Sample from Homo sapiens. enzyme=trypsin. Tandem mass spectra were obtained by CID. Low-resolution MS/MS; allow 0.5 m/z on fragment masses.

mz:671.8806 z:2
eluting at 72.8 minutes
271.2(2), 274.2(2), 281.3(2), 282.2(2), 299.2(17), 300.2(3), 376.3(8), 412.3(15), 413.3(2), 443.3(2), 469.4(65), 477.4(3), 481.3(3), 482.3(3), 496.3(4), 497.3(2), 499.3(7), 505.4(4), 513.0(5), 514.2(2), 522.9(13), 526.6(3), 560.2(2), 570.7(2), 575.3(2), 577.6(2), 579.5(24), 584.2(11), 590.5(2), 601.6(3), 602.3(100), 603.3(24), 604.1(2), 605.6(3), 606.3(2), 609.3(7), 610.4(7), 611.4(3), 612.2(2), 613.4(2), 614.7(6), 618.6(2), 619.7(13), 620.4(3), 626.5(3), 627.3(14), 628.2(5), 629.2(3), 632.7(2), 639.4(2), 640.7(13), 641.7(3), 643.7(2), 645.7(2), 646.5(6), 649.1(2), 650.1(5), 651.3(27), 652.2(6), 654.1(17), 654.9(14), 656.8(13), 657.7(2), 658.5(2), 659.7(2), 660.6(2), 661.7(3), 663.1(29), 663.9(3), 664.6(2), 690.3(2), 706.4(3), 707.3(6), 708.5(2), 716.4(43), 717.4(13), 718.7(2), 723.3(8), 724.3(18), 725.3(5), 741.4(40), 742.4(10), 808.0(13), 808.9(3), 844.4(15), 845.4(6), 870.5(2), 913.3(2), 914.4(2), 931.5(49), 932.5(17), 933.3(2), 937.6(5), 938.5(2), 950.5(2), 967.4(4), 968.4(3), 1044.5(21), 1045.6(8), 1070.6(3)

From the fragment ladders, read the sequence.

Neutral mass 1341.747 Da (precursor m/z 671.8806, 2+).

y series, read from the C-terminus, starting from water plus a proton (19.018):
y1 376.3: +357.3 = K(+229.16)
y2 505.4: +129.1 = E
y3 602.3: +96.9 = P
y4 716.4: +114.1 = N
y5 844.4: +128.0 = Q
y6 931.5: +87.1 = S
y7 1044.5: +113.0 = L/I
Going from the last y ion to the whole peptide (MH+): 298.3 = unidentified residues

b ladder, starting at 1.007 for a proton, read from the N-terminus:
b ion 299.2: +298.2 = unidentified residues
b ion 412.3: +113.1 = L/I
b ion 499.3: +87.0 = S
b ion 627.3: +128.0 = Q
b ion 741.4: +114.1 = N
b ion 967.4: +226.0 = a gap that may be E + P, or L/I + L/I (this step gives no order)
Last b ion to MH+ minus water: 357.3 = K(+229.16)

The steps fix [298.2]LSQNPEK[TMT6plex], where a mass stands for residues that they leave open. L stands for leucine or isoleucine, which have the same mass.

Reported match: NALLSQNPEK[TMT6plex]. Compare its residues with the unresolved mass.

298.2 = NAL (calculated 298.164)
Calculated mass 1341.746 Da; observed 1341.747 Da.

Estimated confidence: 99%
Interpreted peaks: 376.3 (y1), 505.4 (y2), 602.3 (y3), 716.4 (y4), 844.4 (y5), 931.5 (y6), 1044.5 (y7), 522.9 (y7++), 579.5 (y8++), 299.2 (b3), 412.3 (b4), 499.3 (b5), 627.3 (b6), 741.4 (b7), 967.4 (b9), 914.4 (y6-NH3), 481.3 (b5-H2O), 609.3 (b6-H2O), 610.4 (b6-NH3), 723.3 (b7-H2O), 724.3 (b7-NH3), 271.2 (a3), 663.1 (precursor-H2O++), 413.3 (b4 isotope), 603.3 (y3 isotope), 611.4 (b6-NH3 isotope), 628.2 (b6 isotope), 717.4 (y4 isotope), 725.3 (b7-NH3 isotope), 742.4 (b7 isotope), 845.4 (y5 isotope), 932.5 (y6 isotope), 968.4 (b9 isotope), 1045.6 (y7 isotope)